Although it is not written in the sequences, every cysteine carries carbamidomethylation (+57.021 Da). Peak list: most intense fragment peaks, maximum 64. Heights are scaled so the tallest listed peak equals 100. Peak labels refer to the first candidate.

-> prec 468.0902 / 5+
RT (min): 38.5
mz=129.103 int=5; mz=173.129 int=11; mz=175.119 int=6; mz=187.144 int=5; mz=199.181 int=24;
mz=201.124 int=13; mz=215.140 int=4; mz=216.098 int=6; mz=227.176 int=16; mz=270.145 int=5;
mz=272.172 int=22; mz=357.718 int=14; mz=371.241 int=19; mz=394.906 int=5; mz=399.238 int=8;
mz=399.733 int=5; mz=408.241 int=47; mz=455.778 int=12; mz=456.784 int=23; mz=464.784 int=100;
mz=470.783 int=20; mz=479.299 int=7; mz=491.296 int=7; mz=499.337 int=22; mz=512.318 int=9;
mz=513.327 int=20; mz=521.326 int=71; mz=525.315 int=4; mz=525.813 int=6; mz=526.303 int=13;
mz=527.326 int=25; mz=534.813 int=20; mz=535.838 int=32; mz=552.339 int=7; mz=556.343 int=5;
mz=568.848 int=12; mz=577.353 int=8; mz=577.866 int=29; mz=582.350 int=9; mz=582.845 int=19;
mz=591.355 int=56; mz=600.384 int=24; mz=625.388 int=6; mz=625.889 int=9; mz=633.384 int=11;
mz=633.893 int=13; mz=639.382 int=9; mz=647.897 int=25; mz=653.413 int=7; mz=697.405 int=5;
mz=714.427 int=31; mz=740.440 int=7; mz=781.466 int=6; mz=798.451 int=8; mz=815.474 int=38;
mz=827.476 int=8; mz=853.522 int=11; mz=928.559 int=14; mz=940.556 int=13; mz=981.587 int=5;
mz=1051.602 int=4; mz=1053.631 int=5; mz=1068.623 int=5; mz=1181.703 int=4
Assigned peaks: a2 = 173.13, y1 = 175.12, LT-CO internal = 187.14, IL-CO internal = 199.18, b2 = 201.12, LT internal = 215.14, TN internal = 216.10, IL internal = 227.18, b3-H2O = 270.15, y2 = 272.17, y6++ = 357.72, y3 = 371.24, y7-H2O++ = 399.24, y7++ = 408.24, y8-H2O++ = 455.78, y8++ = 464.78, b9++ = 470.78, y4 = 499.34, y9++ = 521.33, b10++ = 527.33, y10++ = 577.87, b11-H2O++ = 582.35, b11-NH3++ = 582.85, b11++ = 591.36, y5 = 600.38, y11-NH3++ = 633.38, b12-NH3++ = 639.38, b12++ = 647.90, y6-NH3 = 697.41, y6 = 714.43, y7-NH3 = 798.45, y7 = 815.47, y8 = 928.56, b9 = 940.56, b11 = 1181.70
Interpretation: ISSLKRSPALQILLTNTKVPR picked at isotope +1, fairly high, 90%
PTMs: none | Intensity explained: 73% | Bonds covered: 13 of 20 | From protein: Mevalonate kinase (MVK, Q03426) | Taxon: Homo sapiens | Precursor neutral mass: 2335.415 Da (M+1 peak) | Residues the ladder does not order: I1-S2, S3-A9

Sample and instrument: Sample origin: Homo sapiens. Digested with trypsin. Acquired with HCD fragmentation.